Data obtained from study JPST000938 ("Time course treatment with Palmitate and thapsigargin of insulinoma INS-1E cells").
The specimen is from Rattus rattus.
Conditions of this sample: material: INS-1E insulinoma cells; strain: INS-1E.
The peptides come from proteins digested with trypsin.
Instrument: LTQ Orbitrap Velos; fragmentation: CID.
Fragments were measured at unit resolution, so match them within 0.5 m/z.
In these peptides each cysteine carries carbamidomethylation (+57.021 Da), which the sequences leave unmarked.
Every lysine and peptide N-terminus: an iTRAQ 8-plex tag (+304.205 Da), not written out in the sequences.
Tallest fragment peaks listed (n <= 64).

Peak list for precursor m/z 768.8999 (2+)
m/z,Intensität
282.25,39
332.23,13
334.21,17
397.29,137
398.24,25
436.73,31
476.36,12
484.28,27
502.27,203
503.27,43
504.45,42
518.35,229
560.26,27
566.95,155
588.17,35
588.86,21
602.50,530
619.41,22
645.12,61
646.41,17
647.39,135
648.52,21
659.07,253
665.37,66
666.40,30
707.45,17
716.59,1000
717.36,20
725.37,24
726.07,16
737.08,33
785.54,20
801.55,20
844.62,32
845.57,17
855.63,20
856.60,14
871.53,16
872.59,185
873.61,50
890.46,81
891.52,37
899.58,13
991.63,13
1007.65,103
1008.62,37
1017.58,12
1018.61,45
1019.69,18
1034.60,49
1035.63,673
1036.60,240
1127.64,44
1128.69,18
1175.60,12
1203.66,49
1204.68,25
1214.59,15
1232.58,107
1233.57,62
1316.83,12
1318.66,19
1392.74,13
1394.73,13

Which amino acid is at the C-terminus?
Serine (S)

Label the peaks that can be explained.
502.27 (y(5)), 665.37 (y(6)), 890.46 (y(9)), 518.35 (b(2)), 647.39 (b(3)), 872.59 (b(6)), 1035.63 (b(7)), 566.95 (b(8)^2), 1203.66 (b(9)), 602.50 (b(9)^2), 659.07 (b(10)^2), 716.59 (b(11)^2), 484.28 (y(5)-H2O), 855.63 (b(6)-NH3), 1017.58 (b(7)-H2O), 1018.61 (b(7)-NH3), 619.41 (a(3)), 844.62 (a(6)), 1007.65 (a(7)), 503.27 (y(5) M+1), 648.52 (b(3) M+1), 666.40 (y(6) M+1), 856.60 (b(6)-NH3 M+1), 873.61 (b(6) M+1), 891.52 (y(9) M+1), 1019.69 (b(7)-NH3 M+1), 1036.60 (b(7) M+1), 1204.68 (b(9) M+1)

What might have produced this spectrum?
GREPGAYPALDS
Posterior probability: 0.99

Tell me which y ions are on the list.
y5, y6 and y9.

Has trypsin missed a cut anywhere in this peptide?
1, on the C-terminal side of R2.

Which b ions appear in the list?
b2, b3, b6, b7, b8, b9, b10 and b11.

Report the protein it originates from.
Secretogranin-1 (Chgb, O35314, Rattus norvegicus), residues 418 to 429.